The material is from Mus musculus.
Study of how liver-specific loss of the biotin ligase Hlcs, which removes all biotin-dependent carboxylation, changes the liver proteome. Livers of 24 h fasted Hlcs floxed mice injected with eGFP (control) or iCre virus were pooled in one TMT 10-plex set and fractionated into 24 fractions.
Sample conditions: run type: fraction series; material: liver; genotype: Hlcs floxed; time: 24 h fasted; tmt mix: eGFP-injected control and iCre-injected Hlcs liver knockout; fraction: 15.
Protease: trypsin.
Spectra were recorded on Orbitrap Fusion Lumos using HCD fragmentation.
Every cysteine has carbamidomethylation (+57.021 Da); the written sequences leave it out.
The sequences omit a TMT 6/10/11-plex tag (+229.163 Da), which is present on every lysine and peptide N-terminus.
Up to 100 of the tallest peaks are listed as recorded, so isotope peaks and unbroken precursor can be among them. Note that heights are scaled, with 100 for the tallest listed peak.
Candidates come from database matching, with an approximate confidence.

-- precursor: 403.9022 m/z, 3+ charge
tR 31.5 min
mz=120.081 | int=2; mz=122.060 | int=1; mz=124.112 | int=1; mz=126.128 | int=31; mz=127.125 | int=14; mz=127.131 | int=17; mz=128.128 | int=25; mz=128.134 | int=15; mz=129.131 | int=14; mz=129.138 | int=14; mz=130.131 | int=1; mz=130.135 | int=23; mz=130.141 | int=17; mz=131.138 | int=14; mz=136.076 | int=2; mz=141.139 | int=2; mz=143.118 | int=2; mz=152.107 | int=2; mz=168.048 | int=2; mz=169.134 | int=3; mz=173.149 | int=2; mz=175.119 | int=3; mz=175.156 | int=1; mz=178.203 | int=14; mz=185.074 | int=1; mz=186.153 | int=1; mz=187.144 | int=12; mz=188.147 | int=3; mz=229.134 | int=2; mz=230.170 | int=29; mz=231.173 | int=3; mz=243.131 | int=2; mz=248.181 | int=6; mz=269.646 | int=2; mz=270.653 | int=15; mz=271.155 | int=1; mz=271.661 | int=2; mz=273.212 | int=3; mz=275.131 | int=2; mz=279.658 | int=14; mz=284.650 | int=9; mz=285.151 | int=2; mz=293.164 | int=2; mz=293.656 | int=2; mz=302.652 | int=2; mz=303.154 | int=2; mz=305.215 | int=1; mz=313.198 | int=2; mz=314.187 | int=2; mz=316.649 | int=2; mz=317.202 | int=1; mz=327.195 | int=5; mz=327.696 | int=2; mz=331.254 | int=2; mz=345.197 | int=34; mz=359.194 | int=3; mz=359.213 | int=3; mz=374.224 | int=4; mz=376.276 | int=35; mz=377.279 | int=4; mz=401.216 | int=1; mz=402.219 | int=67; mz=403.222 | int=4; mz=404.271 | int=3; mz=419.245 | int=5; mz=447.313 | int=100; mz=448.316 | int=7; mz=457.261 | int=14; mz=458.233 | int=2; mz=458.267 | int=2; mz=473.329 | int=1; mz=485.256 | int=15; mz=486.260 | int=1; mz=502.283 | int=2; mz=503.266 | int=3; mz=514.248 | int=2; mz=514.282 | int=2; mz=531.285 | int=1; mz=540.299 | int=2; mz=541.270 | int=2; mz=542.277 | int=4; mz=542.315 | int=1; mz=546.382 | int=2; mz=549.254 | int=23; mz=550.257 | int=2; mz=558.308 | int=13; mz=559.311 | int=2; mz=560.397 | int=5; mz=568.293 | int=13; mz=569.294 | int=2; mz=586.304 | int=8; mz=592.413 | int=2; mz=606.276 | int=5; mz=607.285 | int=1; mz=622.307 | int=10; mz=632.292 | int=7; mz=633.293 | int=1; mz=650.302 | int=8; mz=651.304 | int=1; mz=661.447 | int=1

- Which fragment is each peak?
  376.28 = y1 +K, 447.31 = y2 +A, 560.40 = y3 +I, 661.45 = y4 +T, 345.20 = b1 +D, 402.22 = b2 +G, 549.25 = b3 +M[Oxidation], 650.30 = b4 +T, 485.26 = b3-CH4SO, 586.30 = b4-CH4SO, 632.29 = b4-H2O, 317.20 = a1, 374.22 = a2, 622.31 = a4, 230.17 = whole tag, 126.13 = reporter ion, 127.13 = reporter ion, 127.13 = reporter ion, 128.13 = reporter ion, 128.13 = reporter ion, 129.13 = reporter ion, 129.14 = reporter ion, 130.13 = reporter ion, 130.14 = reporter ion, 130.14 = reporter ion, 131.14 = reporter ion, 231.17 = whole tag isotope, 377.28 = y1 isotope, 403.22 = b2 isotope, 448.32 = y2 isotope, 486.26 = b3-CH4SO isotope, 550.26 = b3 isotope, 633.29 = b4-H2O isotope, 651.30 = b4 isotope

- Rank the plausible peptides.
  1. DGM[Oxidation]TIAK: 0.99

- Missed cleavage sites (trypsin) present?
  No missed sites.

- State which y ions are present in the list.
  y1, y2, y3 and y4.

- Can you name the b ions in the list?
  b1, b2, b3 and b4.